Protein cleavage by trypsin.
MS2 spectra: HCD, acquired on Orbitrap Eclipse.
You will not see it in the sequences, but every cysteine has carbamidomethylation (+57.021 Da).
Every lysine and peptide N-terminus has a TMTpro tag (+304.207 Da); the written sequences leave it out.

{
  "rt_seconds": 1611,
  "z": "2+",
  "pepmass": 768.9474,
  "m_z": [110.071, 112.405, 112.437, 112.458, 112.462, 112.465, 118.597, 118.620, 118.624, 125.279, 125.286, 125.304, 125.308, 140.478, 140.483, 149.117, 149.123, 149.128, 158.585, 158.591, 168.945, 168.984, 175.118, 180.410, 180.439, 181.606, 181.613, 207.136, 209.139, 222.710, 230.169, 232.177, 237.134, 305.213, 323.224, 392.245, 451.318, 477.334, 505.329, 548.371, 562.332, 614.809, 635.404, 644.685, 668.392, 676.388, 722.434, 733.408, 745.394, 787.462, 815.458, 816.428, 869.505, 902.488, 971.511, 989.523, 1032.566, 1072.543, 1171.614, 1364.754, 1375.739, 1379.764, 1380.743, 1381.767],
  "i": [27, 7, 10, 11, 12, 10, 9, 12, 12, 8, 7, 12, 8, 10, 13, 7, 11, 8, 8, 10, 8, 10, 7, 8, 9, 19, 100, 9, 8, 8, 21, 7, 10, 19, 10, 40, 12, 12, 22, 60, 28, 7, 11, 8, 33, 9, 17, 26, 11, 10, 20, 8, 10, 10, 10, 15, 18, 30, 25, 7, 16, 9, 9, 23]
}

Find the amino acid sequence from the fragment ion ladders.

With m/z 768.9474 and charge 2+, the precursor has a neutral mass of 1535.880 Da.

Series: y; read from: C-terminus; start: water plus a proton (19.018):
y1 451.318: +432.300 = K(+304.21)
y2 548.371: +97.053 = P
y3 635.404: +87.033 = S
y4 722.434: +87.030 = S
y5 869.505: +147.071 = F
y6 1032.566: +163.061 = Y
MH+ exceeds the last y ion by 504.32, corresponding to maybe L/I + S, or T + V, after taking off the terminal +304.21; order not shown

b series | from N-terminus | start H+ (1.007):
b1 392.245: +391.238 = S with the terminal +304.21
b2 505.329: +113.084 = L/I
b3 668.392: +163.063 = Y
b4 815.458: +147.066 = F
b5 902.488: +87.030 = S
b6 989.523: +87.035 = S
From the end of the b ladder to the whole peptide (MH+, less water): 529.35 = maybe K(+304.21) + P; order not shown

Answer: the peptide is SIYFSSPK, with calculated mass 1535.884 Da. The masses do not tell L from I, so that choice is not read from the ladders.

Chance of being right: 99%
Identified fragments: y1 451.318; y2 548.371; y3 635.404; y4 722.434; y5 869.505; y6 1032.566; b1 392.245; b2 505.329; b3 668.392; b4 815.458; b5 902.488; b6 989.523; b6-H2O 971.511; a2 477.334; a4 787.462; whole tag 305.213